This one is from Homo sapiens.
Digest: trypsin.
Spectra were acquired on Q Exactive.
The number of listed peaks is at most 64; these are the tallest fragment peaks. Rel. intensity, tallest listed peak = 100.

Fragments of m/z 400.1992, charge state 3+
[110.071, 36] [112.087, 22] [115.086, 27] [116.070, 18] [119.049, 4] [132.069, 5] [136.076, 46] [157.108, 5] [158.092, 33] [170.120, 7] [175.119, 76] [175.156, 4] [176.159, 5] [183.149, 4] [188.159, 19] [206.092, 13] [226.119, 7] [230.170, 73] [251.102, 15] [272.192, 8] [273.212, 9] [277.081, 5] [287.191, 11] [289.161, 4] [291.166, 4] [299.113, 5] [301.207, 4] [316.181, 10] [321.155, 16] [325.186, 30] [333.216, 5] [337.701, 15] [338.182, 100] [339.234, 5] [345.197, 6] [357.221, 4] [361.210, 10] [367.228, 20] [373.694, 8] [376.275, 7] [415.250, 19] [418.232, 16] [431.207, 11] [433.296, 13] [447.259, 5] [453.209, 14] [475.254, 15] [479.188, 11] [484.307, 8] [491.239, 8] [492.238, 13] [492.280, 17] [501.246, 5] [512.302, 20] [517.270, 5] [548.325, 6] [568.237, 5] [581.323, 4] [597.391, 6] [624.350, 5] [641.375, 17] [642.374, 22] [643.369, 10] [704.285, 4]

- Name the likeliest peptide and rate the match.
  [+229.1629]-MGGRN[+0.9840]DYR
Reliability: secure

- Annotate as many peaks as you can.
  112.087 [Imm-R-NH3]; 136.076 [Imm-Y]; 157.108 [y1-H2O]; 158.092 [y1-NH3]; 175.119 [y1]; 230.170 [cleaved tag]; 316.181 [b4^2]; 321.155 [y2-NH3]; 333.216 [a1]; 338.182 [y2]; 361.210 [b1]; 373.694 [b5^2]; 418.232 [b2]; 431.207 [b6^2]; 447.259 [a3]; 453.209 [y3]; 475.254 [b3]; 568.237 [y4]

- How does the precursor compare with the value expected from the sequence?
  Referenced to the computed m/z of 400.1994, the error is -0.5 ppm.

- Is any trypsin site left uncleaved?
  1, C-terminal to R4.

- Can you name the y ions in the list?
  y1, y2, y3 and y4.

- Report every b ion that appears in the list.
  b1, b2, b3, b4, b5 and b6.